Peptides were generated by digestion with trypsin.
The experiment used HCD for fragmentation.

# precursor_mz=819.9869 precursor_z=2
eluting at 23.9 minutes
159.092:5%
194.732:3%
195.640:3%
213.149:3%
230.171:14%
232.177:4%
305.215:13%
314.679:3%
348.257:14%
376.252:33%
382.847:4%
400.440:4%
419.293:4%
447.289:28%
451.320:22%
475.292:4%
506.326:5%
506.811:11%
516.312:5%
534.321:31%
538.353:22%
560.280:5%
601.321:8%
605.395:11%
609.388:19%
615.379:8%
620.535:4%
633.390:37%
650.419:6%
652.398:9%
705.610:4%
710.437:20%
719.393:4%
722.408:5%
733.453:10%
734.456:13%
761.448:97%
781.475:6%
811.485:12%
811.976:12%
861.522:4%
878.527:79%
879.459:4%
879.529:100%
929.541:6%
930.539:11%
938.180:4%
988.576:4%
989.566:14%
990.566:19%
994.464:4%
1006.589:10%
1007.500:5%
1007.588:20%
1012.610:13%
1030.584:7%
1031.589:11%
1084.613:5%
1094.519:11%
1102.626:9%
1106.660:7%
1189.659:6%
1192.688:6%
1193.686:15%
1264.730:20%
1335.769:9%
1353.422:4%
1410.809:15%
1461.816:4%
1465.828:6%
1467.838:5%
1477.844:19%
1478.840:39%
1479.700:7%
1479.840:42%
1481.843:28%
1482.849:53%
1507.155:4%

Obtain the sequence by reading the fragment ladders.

A neutral mass of 1637.959 Da follows from the precursor at m/z 819.9869 with charge 2+.

y series from the C-terminal end, starting value H2O + H+ (19.018):
y1 451.320: +432.302 = K(+304.21)
y2 538.353: +87.033 = S
y3 609.388: +71.035 = A
y4 710.437: +101.049 = T
y5 781.475: +71.038 = A
y6 878.527: +97.052 = P
y7 1006.589: +128.062 = Q
y(n) 1192.688: +186.099 = a gap that fits W, or S + V (order open)
Mass difference, last y ion to MH+: 446.28 = a gap consistent with A + A, after taking off the terminal +304.21

b-ion ladder, read starting at the N-terminus, from a single proton (1.007):
b1 376.252: +375.245 = A with the terminal +304.21
b2 447.289: +71.037 = A
b3 534.321: +87.032 = S
b4 633.390: +99.069 = V
b5 761.448: +128.058 = Q
b7 929.541: +168.093 = a gap that fits A + P (order open)
b8 1030.584: +101.043 = T
Remainder from the last b ion to MH+ minus water: 590.37 = a gap, not read here

[TMTpro]-AASVQPATASK[TMTpro], calculated mass 1637.960 Da, is the peptide that was matched.

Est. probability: 99%
Peak identities:
305.215: tag ion
348.257: a1
376.252: b1
419.293: a2
447.289: b2
451.320: y1
506.326: a3
516.312: b3-H2O
534.321: b3
538.353: y2
605.395: a4
609.388: y3
615.379: b4-H2O
633.390: b4
710.437: y4
733.453: a5
761.448: b5
781.475: y5
878.527: y6
929.541: b7
988.576: y7-H2O
989.566: y7-NH3
1006.589: y7
1030.584: b8
1192.688: y9